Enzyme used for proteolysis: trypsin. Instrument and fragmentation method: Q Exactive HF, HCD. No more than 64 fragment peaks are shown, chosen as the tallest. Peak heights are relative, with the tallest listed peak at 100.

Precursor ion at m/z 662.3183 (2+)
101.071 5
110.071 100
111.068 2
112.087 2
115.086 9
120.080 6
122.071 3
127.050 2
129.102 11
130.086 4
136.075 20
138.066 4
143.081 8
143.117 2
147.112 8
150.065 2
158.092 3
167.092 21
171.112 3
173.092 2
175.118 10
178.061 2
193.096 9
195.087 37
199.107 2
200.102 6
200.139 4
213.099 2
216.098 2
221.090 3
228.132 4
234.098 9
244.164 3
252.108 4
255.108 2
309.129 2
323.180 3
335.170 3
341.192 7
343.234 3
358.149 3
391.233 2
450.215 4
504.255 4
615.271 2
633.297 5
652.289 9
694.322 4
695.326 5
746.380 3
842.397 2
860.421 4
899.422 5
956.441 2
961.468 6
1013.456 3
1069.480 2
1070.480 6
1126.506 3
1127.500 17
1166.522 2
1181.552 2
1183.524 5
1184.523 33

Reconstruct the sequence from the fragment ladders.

The precursor's neutral mass is 1322.622 Da, given m/z 662.3183 and charge 2+.

y series | from C-terminus | start H2O + H+ (19.018):
y1 147.112: +128.094 = K
y2 341.192: +194.080 = H(+57.02)
y3 504.255: +163.063 = Y
y4 633.297: +129.042 = E
y5 746.380: +113.083 = L/I
y6 860.421: +114.041 = N
y7 961.468: +101.047 = T
y9 1181.552: +220.084 = a gap that fits G + Y (order open)
Difference between MH+ and the last y ion: 142.08 = a mass that would fit A + A

The b ions, taken from the N-terminus, build up from a proton (1.007):
b2 143.081: +142.074 = a mass that would fit A + A
b3 200.102: +57.021 = G

Across the two ladders, b 200.102 to the complement of y 961.468: 163.07 = Y

These steps get as far as {142.074}GYTNLEYH[Carbamidomethyl]K, leaving the gaps open. I and L are not distinguished.

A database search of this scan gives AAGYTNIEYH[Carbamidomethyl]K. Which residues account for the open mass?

The gap of 142.074 is AA, calculated 142.074.
Whole peptide: calculated 1322.626 Da, measured 1322.622.

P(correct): 90%
Fragment assignments: 110.071 [Imm-H], 136.075 [Imm-Y], 129.102 [y1-H2O], 115.086 [a2], 147.112 [y1], 143.081 [b2], 341.192 [y2], 200.102 [b3], 961.468 [y7], 633.297 [y4], 860.421 [y6], 130.086 [y1-NH3], 504.255 [y3], 323.180 [y2-H2O], 746.380 [y5], 1181.552 [y9]